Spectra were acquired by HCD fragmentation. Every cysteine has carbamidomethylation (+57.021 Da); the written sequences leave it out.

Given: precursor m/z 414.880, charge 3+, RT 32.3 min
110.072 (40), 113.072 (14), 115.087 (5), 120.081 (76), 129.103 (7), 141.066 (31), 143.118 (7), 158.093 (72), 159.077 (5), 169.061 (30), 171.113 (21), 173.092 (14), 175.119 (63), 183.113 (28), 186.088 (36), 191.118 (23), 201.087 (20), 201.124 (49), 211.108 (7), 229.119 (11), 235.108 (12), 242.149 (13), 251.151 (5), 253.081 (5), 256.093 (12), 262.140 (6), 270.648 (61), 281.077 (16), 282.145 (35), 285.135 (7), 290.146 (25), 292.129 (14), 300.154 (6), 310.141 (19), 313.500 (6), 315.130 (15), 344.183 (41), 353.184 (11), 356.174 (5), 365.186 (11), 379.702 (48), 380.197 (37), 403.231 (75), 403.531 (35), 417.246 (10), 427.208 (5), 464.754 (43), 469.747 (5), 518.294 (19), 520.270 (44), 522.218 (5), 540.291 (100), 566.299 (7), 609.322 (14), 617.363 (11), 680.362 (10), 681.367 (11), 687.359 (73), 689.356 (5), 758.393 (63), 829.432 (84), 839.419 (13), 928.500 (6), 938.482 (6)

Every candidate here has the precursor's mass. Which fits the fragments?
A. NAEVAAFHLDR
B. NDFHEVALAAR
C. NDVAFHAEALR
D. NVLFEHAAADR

The answer is NAEVAAFHLDR, option A. The number of matched b and y ions is 14 for A, 1 for B, 1 for C and 2 for D.

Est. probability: 99%
Ion assignments: 110.07 -> H immonium | 120.08 -> F immonium | 143.12 -> int(VA-CO) | 158.09 -> a2+ | 169.06 -> b2-NH3+ | 171.11 -> int(VA) | 173.09 -> int(AE-CO) | 175.12 -> y1+ | 186.09 -> b2+ | 201.09 -> int(AE) | 201.12 -> int(EV-CO) | 211.11 -> int(EV-H2O) | 229.12 -> int(EV) | 242.15 -> int(VAA) | 251.15 -> int(HL) | 270.65 -> y4++ | 282.15 -> int(AEV-H2O) | 285.14 -> int(FH) | 290.15 -> y2+ | 300.15 -> int(AEV) | 315.13 -> b3+ | 344.18 -> y5++ | 353.18 -> y9+++ | 356.17 -> int(AFH) | 379.70 -> y6++ | 403.23 -> y3+ | 427.21 -> int(AAFH) | 464.75 -> y8++ | 520.27 -> y9-H2O++ | 540.29 -> y4+ | 687.36 -> y5+ | 758.39 -> y6+ | 829.43 -> y7+ | 928.50 -> y8+